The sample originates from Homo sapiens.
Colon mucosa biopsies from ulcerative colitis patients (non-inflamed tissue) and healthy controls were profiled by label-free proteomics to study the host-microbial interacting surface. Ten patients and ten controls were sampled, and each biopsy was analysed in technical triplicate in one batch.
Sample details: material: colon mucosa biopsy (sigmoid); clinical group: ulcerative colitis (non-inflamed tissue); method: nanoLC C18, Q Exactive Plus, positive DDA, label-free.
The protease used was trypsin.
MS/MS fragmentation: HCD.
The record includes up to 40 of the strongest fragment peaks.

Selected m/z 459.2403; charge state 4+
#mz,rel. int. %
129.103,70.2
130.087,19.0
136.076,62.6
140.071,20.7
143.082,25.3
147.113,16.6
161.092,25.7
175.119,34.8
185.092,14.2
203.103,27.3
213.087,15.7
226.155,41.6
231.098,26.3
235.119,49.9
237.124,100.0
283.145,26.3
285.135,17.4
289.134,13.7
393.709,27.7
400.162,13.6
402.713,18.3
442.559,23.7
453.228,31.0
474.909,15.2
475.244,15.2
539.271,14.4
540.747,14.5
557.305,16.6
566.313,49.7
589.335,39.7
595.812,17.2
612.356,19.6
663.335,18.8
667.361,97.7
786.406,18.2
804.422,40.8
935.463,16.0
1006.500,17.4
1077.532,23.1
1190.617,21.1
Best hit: STETPKLAAMHTLFMR
Confidence: high
Molecular formula: C80H132N22O23S2
Intensity explained: 41%
Measured neutral mass: 1832.932 Da
Residues whose order the peaks leave open: S1-K6, F14-M15
Matched peaks:
- a2, 161.09
- y1, 175.12
- y2-NH3, 289.13
- y6-H2O++, 393.71
- y6++, 402.71
- y3, 453.23
- y9++, 539.27
- y4, 566.31
- y10++, 595.81
- internal PKLAAM, 612.36
- y5, 667.36
- y6-H2O, 786.41
- y6, 804.42
- y7, 935.46
- y8, 1006.50
- y9, 1077.53
- y10, 1190.62